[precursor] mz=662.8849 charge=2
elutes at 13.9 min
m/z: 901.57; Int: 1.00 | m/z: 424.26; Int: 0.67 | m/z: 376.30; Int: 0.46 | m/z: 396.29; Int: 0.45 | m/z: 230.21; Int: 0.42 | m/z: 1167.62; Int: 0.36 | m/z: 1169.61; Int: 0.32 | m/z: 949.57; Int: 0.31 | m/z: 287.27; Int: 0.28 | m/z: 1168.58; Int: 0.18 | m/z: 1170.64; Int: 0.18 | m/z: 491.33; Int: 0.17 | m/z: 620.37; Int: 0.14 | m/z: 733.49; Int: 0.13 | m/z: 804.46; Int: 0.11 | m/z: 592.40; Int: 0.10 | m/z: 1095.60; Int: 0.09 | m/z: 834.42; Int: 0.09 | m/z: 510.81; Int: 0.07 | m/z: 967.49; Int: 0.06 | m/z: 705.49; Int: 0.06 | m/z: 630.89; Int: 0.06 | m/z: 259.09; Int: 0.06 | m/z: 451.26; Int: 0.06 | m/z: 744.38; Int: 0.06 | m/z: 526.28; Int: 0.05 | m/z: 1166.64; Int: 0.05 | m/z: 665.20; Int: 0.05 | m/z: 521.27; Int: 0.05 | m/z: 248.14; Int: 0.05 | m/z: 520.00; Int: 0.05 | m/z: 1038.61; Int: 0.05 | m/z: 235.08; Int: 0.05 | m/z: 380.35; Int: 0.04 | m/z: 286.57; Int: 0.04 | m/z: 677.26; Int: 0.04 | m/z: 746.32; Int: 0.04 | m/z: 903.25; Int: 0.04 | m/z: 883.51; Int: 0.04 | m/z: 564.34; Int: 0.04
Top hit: (tmt)-GHPALEDK(tmt)
Certainty: 99%
PTMs: a TMT 6/10/11-plex tag on the N-terminus and a TMT 6/10/11-plex tag on K8
Elemental formula: C53[13C]8H99N13[15N]2O17
Precursor error: +0.0 ppm
Share of listed intensity explained: 67%
Backbone bonds with an ion: 7 of 7
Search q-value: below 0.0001
Protein match: Choline dehydrogenase, mitochondrial (Chdh, Q8BJ64)
Location: 575-582
Precursor neutral mass: 1323.755 Da
Order taken from the database: none
Ion assignments:
- 901.57: y6
- 424.26: b2
- 376.30: y1
- 396.29: a2
- 949.57: b7
- 287.27: b1
- 491.33: y2
- 620.37: y3
- 733.49: y4
- 804.46: y5
- 592.40: b4
- 834.42: b6
- 510.81: y7-H2O^2
- 705.49: b5
- 259.09: a1
- 451.26: y6^2
- 521.27: b3
- 520.00: y7^2
- 1038.61: y7
- 883.51: y6-H2O
- 564.34: a4

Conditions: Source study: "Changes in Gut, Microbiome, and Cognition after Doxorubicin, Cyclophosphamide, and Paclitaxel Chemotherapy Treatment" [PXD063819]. Taxon: Mus musculus. Protease: trypsin. Run on Orbitrap Eclipse. Fragment masses are of low resolution, good to about 0.5 m/z.